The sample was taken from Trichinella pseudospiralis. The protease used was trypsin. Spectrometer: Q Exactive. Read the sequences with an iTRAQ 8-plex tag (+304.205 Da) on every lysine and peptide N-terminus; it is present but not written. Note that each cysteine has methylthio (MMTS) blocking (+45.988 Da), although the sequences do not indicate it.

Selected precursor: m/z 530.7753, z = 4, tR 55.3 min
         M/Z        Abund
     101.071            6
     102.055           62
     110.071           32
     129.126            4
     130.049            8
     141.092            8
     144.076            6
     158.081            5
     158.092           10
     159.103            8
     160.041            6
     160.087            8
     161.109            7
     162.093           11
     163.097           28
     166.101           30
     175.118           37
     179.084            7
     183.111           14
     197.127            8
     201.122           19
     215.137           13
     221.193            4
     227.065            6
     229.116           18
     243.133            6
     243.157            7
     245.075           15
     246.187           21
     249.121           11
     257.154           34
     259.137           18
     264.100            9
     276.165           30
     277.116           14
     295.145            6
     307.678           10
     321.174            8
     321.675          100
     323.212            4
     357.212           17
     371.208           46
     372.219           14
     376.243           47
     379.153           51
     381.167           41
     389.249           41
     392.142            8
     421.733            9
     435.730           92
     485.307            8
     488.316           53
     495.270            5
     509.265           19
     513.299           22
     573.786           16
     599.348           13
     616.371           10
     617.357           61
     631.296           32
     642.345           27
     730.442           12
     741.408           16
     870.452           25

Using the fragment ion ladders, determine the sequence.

The precursor has m/z 530.7753 and charge 4+, which gives a neutral mass of 2119.072 Da.

Start at 19.018 (water plus a proton) and follow the y series from the C-terminus:
y1 175.118: +156.100 = R
y2 276.165: +101.047 = T
y3 389.249: +113.084 = L/I
y4 488.316: +99.067 = V
y5 617.357: +129.041 = E
y6 730.442: +113.085 = L/I
Going from the last y ion to the whole peptide (MH+): 1389.64 = a gap, not read here

b ladder from the N-terminus, baseline proton = 1.007:
b1 376.243: +375.236 = A with the terminal +304.21
b2 513.299: +137.056 = H
b3 642.345: +129.046 = E
b4 741.408: +99.063 = V
b5 870.452: +129.044 = E

From b 870.452, y 730.442 and the neutral mass: 520.19 = a gap, not read here

What the steps support is AHEVE<520.19>LEVLTR; they leave the rest open. L = Leu or Ile.

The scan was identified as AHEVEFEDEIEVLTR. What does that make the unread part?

Gap 520.19 -> FEDE (520.181)
Calculated mass 2119.074 Da; observed 2119.072 Da.

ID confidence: almost certain, 99%
Interpreted peaks: b_3++ (321.675), b_5++ (435.730), immonium E (102.055), y_5 (617.357), y_4 (488.316), b_1 (376.243), b_4++ (371.208), y_3 (389.249), y_1 (175.118), b_2++ (257.154), b_8++ (631.296), immonium H (110.071), y_2 (276.165), b_3 (642.345), b_5 (870.452), b_2 (513.299), b_6++ (509.265), internal EV-CO (201.122), y_2-NH3 (259.137), internal EV (229.116), y_6-NH3++ (357.212), b_4 (741.408), b_7++ (573.786), internal ED (245.075), internal EF (277.116), y_3-NH3 (372.219), internal LT (215.137), y_5-H2O (599.348), y_6 (730.442), internal EF-CO (249.121), y_1-NH3 (158.092), y_7-NH3++ (421.733), a_2 (485.307), internal FED (392.142), internal LT-H2O (197.127), internal ED-H2O (227.065), internal EI (243.133)